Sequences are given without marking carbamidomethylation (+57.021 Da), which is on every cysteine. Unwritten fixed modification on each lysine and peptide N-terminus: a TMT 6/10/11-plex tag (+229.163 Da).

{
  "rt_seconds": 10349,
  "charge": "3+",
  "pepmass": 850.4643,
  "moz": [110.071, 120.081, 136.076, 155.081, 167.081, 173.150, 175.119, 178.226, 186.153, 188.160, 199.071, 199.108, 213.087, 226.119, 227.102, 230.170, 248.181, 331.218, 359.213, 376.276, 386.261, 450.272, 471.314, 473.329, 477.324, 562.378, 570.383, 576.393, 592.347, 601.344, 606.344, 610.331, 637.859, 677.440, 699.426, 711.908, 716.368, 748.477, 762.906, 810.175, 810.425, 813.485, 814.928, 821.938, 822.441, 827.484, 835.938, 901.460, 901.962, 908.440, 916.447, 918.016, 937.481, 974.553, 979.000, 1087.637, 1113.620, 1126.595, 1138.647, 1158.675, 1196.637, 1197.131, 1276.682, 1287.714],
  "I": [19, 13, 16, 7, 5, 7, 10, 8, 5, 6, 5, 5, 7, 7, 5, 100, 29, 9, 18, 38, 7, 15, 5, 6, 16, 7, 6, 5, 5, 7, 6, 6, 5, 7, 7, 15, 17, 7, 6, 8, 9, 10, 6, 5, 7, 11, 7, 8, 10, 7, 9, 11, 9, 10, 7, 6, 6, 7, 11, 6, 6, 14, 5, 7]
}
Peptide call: EIEDAEKYSFMATVTK, probability 0.99
PTMs: only the fixed ones; Chemical formula: C106[13C]12H188N21[15N]3O35S; Precursor error: +0.3 ppm; Intensity explained: 44%; Taxon: Mus musculus; Precursor neutral mass: 2548.371 Da; Stretches of unproven order: I2-E3, A5-E6, S9-F10
Interpreted peaks:
imm F 120.081
imm Y 136.076
cleaved tag 230.170
a1+ 331.218
b1+ 359.213
y1+ 376.276
y2+ 477.324
y3+ 576.393
b3+ 601.344
y4+ 677.440
b4+ 716.368
y5+ 748.477
b10++ 835.938
b11++ 901.460
b11++ iso1 901.962
b6+ 916.447
y8+ 1113.620
y9+ 1276.682

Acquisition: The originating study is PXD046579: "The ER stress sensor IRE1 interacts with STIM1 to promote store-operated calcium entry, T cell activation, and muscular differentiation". The sample was sourced from Mus musculus. Phosphoproteomic comparison of IRE1 knockout mouse embryonic fibroblasts with knockout cells re-expressing HA-tagged IRE1, grown in 25 mM glucose medium. Biological replicates of both genotypes were TMT-labelled, pooled and analysed in a single multiplexed run after phosphopeptide enrichment. Sample conditions: strain: mouse embryonic fibroblasts; material: cells; medium: 25 mM glucose medium; extract: Fe-NTA phosphopeptide enrichment; mixed genotypes: IRE1 knockout and IRE1 knockout with IRE1-HA re-expression. Peptides were generated by digestion with trypsin. Fragment spectra were generated by HCD and measured on Orbitrap Fusion Lumos.